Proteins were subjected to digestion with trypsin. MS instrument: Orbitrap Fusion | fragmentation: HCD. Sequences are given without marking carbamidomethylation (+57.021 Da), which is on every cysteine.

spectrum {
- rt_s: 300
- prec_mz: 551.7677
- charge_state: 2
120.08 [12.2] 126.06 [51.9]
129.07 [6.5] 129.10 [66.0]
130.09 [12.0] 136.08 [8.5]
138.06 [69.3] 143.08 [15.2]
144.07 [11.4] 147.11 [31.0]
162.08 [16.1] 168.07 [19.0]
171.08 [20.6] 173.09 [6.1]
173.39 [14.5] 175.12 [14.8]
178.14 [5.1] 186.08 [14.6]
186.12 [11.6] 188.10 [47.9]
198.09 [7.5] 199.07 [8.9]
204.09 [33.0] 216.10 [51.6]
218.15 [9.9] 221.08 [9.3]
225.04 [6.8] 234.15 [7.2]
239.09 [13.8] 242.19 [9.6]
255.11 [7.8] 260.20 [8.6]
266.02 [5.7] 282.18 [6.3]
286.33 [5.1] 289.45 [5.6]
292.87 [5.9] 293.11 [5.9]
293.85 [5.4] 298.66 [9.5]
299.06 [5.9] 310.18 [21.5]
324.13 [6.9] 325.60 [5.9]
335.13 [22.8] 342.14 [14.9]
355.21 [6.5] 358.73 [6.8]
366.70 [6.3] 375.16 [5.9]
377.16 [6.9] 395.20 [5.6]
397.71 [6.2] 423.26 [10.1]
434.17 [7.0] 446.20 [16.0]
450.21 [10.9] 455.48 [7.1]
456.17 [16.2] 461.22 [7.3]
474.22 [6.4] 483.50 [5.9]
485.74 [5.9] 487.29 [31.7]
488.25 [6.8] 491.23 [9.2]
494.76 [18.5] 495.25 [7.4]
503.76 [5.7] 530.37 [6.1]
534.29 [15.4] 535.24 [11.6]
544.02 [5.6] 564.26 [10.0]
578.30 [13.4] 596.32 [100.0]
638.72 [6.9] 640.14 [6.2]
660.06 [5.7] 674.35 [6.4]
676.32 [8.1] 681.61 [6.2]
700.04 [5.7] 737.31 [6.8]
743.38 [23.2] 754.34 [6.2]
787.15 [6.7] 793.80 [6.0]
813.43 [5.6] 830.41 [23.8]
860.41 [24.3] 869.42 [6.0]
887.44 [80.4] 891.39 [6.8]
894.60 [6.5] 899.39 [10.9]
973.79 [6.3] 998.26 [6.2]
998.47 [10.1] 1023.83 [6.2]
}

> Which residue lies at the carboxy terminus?
Lysine, i.e. K.

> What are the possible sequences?
NTGSFPSGHAK (prob. 99%)

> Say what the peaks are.
120.08 imm(F) | 129.10 y1-H2O | 130.09 y1-NH3 | 147.11 y1 | 188.10 a2 | 198.09 b2-H2O | 199.07 b2-NH3 | 216.10 b2 | 218.15 y2 | 255.11 b3-H2O | 298.66 y6^2 | 342.14 b4-H2O | 355.21 y3 | 450.21 internal-PSGHA | 485.74 y10-H2O^2 | 578.30 y6-H2O | 596.32 y6 | 743.38 y7 | 830.41 y8 | 869.42 y9-H2O | 887.44 y9

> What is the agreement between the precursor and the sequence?
Computed m/z 551.7674, giving +0.5 ppm error.

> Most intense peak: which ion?
That peak, m/z 596.32, is y6: the last 6 residues (PSGHAK), charge 1+.

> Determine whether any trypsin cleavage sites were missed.
None were missed.